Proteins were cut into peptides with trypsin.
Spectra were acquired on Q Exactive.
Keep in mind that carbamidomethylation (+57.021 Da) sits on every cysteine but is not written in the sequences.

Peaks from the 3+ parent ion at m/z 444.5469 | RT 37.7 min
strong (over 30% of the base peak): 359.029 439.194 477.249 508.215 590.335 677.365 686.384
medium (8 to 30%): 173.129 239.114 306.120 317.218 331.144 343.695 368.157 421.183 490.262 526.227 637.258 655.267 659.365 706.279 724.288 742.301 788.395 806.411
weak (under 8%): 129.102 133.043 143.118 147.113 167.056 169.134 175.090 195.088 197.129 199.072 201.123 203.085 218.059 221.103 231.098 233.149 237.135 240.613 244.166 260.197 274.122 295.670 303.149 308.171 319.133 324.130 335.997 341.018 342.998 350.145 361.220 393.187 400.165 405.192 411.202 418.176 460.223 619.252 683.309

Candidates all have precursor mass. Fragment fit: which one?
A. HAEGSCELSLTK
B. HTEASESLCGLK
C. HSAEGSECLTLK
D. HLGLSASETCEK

B; HTEASESLCGLK. Matched b and y ions by option: 1 for A, 15 for B, 2 for C and 2 for D.

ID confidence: 99%
Interpreted peaks:
m/z 147.113: y1 +K
m/z 260.197: y2 +L
m/z 317.218: y3 +G
m/z 477.249: y4 +C
m/z 590.335: y5 +L
m/z 295.670: y5^2
m/z 677.365: y6 +S
m/z 806.411: y7 +E
m/z 239.114: b2 +HT
m/z 368.157: b3 +E
m/z 439.194: b4 +A
m/z 526.227: b5 +S
m/z 655.267: b6 +E
m/z 742.301: b7 +S
m/z 508.215: b9^2 +LC
m/z 129.102: y1-18
m/z 460.223: y4-17
m/z 788.395: y7-18
m/z 221.103: b2-18
m/z 350.145: b3-18
m/z 421.183: b4-18
m/z 637.258: b6-18
m/z 319.133: b6-18^2
m/z 724.288: b7-18
m/z 411.202: a4
m/z 173.129: internal SL-28
m/z 201.123: internal SL
m/z 218.059: internal CG
m/z 231.098: internal TE
m/z 274.122: internal LC
m/z 331.144: internal LCG
m/z 418.176: internal SLCG
m/z 133.043: imm. C(cam)